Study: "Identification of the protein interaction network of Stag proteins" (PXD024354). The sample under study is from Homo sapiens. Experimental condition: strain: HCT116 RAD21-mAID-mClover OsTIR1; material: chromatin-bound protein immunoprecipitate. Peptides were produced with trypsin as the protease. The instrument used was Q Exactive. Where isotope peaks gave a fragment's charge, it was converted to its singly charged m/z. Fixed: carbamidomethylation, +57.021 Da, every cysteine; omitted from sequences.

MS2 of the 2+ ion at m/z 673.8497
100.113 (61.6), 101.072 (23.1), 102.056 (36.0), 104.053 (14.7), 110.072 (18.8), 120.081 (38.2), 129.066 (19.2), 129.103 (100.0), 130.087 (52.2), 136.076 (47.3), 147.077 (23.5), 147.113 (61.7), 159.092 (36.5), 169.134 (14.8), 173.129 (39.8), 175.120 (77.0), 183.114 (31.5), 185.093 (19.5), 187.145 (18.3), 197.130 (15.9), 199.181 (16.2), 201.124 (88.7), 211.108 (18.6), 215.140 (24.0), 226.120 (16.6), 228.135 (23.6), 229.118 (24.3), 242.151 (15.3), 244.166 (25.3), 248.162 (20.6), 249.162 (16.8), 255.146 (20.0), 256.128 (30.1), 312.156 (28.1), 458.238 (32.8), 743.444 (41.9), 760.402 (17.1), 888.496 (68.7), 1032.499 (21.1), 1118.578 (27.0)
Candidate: EVTEPLNLNPAK + a sodium ion in place of a proton (+21.982 Da) (site open), probability 40% or other, probability 60%
Assignments: 102.056 (a1); 129.103 (y1-H2O); 130.087 (y1-NH3); 147.113 (y1); 201.124 (a2); 211.108 (b2-H2O); 229.118 (b2); 312.156 (b3-H2O); 1032.499 (b9); 1118.578 (y10)